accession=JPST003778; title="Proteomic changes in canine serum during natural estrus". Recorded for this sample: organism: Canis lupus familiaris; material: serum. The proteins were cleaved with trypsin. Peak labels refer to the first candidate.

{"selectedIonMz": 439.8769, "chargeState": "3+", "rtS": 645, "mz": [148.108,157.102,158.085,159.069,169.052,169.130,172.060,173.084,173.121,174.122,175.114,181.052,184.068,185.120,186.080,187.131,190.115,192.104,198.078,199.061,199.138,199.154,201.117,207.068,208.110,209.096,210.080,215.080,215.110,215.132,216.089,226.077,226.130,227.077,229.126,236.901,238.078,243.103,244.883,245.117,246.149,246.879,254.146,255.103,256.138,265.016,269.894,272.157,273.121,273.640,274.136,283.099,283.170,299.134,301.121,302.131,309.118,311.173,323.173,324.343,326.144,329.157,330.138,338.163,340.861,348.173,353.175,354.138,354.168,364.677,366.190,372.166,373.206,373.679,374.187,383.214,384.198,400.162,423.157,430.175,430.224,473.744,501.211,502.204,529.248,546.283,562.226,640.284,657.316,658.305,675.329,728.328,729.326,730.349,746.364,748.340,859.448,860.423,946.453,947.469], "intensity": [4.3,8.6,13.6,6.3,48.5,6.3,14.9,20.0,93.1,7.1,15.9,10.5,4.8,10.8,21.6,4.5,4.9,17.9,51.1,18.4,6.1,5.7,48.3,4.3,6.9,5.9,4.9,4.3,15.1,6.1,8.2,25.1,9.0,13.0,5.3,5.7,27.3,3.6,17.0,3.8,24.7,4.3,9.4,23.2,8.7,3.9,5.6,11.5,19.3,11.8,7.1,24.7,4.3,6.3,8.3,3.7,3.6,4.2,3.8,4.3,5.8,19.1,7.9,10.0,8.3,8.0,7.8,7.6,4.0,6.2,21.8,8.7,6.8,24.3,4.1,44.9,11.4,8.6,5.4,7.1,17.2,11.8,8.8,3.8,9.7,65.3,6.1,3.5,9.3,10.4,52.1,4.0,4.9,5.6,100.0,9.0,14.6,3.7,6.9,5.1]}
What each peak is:
229.126,y2-NH3
273.121,internal-GGAS
273.640,y4^2
283.099,b4-H2O
329.157,y5-H2O^2
338.163,y5^2
354.138,b5-H2O
364.677,y6-H2O^2
366.190,y3-NH3
372.166,internal-YHA
373.679,y6^2
383.214,y3
430.175,internal-EYH
430.224,y7^2
473.744,y8^2
501.211,internal-AEYH
529.248,y4-NH3
546.283,y4
657.316,y5-H2O
658.305,y5-NH3
675.329,y5
729.326,y6-NH3
746.364,y6
859.448,y7
Proposed sequence: EGGGASLAEYHAR
Probability correct: 0.99
Other possibilities: none
Mods: none
Molecular formula: C55H84N18O20
Monoisotopic mass: 1316.6109 Da
Precursor error: -1.6 ppm
Cleavages seen: 6 of 12
Order taken from the database: E1-A5, H11-R13